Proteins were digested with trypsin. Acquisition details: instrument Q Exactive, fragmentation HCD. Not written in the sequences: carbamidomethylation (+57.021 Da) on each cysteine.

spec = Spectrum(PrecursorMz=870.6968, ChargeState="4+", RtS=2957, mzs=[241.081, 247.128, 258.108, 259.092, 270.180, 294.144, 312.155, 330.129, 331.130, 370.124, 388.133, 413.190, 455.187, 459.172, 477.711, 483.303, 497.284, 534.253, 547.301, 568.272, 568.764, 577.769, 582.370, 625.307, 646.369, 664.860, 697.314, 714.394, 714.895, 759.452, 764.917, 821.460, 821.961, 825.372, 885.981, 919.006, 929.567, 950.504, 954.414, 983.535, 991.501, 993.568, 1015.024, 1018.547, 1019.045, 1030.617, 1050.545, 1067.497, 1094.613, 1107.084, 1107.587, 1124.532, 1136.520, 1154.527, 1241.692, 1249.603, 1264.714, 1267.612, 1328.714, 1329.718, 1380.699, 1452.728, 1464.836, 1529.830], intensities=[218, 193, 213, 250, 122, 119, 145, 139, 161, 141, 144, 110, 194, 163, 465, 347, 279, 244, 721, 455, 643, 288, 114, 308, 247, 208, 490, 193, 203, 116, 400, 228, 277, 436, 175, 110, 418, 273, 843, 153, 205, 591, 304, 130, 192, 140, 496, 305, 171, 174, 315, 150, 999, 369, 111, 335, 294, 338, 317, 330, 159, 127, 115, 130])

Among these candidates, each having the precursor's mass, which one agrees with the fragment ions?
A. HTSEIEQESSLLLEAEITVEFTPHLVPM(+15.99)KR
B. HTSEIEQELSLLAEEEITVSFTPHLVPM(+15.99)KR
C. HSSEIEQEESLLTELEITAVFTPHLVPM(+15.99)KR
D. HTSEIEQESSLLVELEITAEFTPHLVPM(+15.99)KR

B

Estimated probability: 0.99
Fragment matches:
241.081,int(EE-H2O)
258.108,int(EQ)
259.092,int(EE)
330.129,int(AEE)
370.124,int(EEE-H2O)
388.133,int(EEE)
413.190,b7++
455.187,b4
459.172,int(AEEE)
477.711,b8++
483.303,y4-CH4SO
497.284,y8++
534.253,b9++
547.301,y4
568.272,b5
568.764,b10-H2O++
577.769,b10++
582.370,y5-CH4SO
625.307,b11-H2O++
646.369,y5
664.860,y11++
697.314,b6
714.394,y12++
714.895,y12++ iso1
759.452,y6
764.917,y13++
821.460,y14++
821.961,y14++ iso1
825.372,b7
885.981,y15++
929.567,y8-CH4SO
950.504,y16++
954.414,b8
993.568,y8
1015.024,y17++
1018.547,y18-CH4SO++
1019.045,y18-CH4SO++ iso1
1030.617,y9-CH4SO
1050.545,y18++
1067.497,b9
1094.613,y9
1107.084,y19++
1107.587,y19++ iso1
1136.520,b10-H2O
1154.527,b10
1249.603,b11-H2O
1264.714,y11-CH4SO
1267.612,b11
1328.714,y11
1329.718,y11 iso1
1380.699,b12
1464.836,y13-CH4SO